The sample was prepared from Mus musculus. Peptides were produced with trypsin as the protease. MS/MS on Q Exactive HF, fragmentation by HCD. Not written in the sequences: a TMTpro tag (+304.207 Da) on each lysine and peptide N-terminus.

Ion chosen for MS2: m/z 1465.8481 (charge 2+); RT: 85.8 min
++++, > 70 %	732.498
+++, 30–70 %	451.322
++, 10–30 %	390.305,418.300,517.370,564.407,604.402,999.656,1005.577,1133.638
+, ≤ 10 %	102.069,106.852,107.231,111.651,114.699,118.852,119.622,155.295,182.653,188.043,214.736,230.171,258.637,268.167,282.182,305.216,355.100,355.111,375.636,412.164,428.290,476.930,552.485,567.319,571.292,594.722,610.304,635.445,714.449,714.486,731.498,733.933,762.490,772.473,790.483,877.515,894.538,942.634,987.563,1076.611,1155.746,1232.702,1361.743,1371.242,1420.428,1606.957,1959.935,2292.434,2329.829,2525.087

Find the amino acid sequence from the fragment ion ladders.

The 2+ precursor at m/z 1465.8481 corresponds to a neutral mass of 2929.682 Da.

y ions: C-terminus first, starting mass water plus a proton (19.018):
y1 451.322: +432.304 = K(+304.21)
y2 564.407: +113.085 = L/I
y3 635.445: +71.038 = A
y4 732.498: +97.053 = P
y6 942.634: +210.136 = tentatively L/I + P, order unknown
y7 999.656: +57.022 = G
y(n) 1155.746: +156.090 = tentatively R, or G + V, order unknown
Mass difference, last y ion to MH+: 1774.94 = a stretch of undetermined residues

b series, read from the N-terminus, starting from a proton (1.007):
b1 418.300: +417.293 = L/I with the terminal +304.21
b2 517.370: +99.070 = V
b3 604.402: +87.032 = S
b4 790.483: +186.081 = W
b5 877.515: +87.032 = S
b6 1005.577: +128.062 = Q
b7 1076.611: +71.034 = A
b8 1133.638: +57.027 = G
b9 1232.702: +99.064 = V
b10 1361.743: +129.041 = E

Across the two ladders, b 1361.743 to the complement of y 1155.746: 414.21 = a stretch of undetermined residues

These steps get as far as LVSWSQAGVE<gap 414.21><gap 156.090>G<gap 210.136>PALK, leaving the gaps open. Any L could be I.

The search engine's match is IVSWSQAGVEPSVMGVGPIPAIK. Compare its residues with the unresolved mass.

- PSVM: calculated 414.194, observed 414.21
- GV: calculated 156.090, observed 156.090
- PI: calculated 210.137, observed 210.136
The whole peptide comes to 2929.660 Da, against 2929.682 measured.

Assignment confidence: 99%
Labelled peaks: 268.167 = int. GPI, 282.182 = int. IPA, 305.216 = cleaved tag, 390.305 = a1, 418.300 = b1, 451.322 = y1, 517.370 = b2, 564.407 = y2, 571.292 = int. PSVMGV, 604.402 = b3, 635.445 = y3, 714.486 = y4-H2O, 732.498 = y4, 762.490 = a4, 772.473 = b4-H2O, 790.483 = b4, 877.515 = b5, 942.634 = y6, 987.563 = b6-H2O, 999.656 = y7, 1005.577 = b6, 1076.611 = b7, 1133.638 = b8, 1155.746 = y9, 1232.702 = b9, 1361.743 = b10